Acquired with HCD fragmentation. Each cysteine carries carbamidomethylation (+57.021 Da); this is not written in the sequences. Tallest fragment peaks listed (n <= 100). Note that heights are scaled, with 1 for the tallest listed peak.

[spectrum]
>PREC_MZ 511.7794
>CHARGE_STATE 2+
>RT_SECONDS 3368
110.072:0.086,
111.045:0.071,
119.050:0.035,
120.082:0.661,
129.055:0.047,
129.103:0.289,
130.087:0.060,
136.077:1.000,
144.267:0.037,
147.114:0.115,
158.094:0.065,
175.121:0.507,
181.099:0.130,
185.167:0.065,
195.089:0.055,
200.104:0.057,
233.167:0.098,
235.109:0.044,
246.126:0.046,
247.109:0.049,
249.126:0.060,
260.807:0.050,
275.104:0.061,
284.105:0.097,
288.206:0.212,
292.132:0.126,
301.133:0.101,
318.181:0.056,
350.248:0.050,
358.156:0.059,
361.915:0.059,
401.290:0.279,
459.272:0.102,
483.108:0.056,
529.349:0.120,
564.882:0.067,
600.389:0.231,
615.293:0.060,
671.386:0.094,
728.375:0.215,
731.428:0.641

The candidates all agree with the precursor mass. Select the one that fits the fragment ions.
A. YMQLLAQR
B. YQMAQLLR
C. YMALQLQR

Chosen: B (YQMAQLLR).

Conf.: 99%
Assigned peaks: imm Y = 136.077, y1-NH3 = 158.094, y1 = 175.121, int(AQ) = 200.104, b2-NH3 = 275.104, y2 = 288.206, b2 = 292.132, y3 = 401.290, y4 = 529.349, y5 = 600.389, y6 = 731.428